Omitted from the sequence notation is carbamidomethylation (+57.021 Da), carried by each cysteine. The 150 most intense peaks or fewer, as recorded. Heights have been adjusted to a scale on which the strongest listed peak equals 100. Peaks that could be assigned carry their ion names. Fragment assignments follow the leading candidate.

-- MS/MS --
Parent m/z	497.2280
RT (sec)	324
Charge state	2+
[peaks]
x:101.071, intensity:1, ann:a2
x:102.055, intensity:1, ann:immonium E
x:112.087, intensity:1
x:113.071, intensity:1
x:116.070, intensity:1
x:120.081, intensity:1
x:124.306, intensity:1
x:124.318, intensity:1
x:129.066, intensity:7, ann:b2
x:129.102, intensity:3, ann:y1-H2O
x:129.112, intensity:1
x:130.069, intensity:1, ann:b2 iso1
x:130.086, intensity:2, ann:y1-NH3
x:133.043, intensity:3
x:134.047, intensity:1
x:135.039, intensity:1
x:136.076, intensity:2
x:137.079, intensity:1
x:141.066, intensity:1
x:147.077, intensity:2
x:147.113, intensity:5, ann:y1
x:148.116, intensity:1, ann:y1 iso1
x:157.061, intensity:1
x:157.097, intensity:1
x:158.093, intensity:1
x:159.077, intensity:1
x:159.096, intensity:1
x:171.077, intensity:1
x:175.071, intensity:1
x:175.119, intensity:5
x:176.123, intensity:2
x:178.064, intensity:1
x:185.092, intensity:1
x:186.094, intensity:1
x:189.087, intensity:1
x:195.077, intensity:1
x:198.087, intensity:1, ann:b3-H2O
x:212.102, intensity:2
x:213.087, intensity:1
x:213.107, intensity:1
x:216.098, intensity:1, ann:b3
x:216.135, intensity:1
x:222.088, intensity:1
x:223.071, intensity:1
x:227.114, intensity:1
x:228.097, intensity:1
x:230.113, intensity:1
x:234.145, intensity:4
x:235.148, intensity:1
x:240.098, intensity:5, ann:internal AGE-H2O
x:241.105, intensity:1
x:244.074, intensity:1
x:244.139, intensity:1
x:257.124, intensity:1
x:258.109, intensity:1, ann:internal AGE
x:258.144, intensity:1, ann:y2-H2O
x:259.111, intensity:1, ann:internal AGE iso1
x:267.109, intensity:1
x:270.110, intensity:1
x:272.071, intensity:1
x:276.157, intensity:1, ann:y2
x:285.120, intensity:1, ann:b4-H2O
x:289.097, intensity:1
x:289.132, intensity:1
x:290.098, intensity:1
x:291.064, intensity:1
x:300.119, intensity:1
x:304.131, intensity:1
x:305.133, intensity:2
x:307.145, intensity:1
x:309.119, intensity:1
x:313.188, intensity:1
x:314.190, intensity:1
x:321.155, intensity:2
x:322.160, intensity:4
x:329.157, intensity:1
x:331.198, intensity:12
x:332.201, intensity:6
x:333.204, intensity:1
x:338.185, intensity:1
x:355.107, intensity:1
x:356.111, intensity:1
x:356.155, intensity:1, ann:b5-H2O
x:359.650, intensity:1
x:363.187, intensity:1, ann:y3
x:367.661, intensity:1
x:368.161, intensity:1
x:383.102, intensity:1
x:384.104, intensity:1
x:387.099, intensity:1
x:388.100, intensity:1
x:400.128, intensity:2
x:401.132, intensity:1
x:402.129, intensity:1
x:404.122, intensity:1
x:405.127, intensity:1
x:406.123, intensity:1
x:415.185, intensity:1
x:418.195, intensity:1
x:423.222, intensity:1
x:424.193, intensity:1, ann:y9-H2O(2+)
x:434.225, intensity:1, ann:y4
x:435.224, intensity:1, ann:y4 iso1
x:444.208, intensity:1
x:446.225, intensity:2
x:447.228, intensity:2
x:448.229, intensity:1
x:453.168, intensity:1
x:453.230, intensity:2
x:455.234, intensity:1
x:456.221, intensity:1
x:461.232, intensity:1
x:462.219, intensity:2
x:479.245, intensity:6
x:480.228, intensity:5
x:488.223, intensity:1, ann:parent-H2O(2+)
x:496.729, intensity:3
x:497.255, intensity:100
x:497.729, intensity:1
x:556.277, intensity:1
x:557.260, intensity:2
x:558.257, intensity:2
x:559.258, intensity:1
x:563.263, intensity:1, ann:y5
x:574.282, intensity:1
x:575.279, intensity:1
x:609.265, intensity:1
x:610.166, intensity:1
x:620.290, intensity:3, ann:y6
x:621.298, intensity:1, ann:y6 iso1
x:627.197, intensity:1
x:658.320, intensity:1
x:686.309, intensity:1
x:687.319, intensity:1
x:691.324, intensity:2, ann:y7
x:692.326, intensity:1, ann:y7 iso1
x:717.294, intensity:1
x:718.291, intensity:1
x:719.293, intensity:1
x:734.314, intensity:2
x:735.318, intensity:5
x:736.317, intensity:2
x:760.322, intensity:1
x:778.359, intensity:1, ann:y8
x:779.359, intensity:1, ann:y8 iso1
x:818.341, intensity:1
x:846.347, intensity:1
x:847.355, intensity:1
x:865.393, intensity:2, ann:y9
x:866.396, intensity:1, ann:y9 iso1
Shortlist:
1) GASSAGEASEK [confident]
Modified residues: none
Elemental formula: C38H64N12O19
Error: +0.4 ppm
Backbone bonds with an ion: 9 of 10
Residues the ladder does not order: G1-A2

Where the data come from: The study's record names Homo sapiens and Mus musculus. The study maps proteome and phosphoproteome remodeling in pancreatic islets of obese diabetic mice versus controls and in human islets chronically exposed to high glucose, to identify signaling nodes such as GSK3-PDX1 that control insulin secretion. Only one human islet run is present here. The sample: material: pancreatic islets. Peptides were generated by digestion with trypsin. Mass spectrometer: Q Exactive. Fragmentation method: HCD.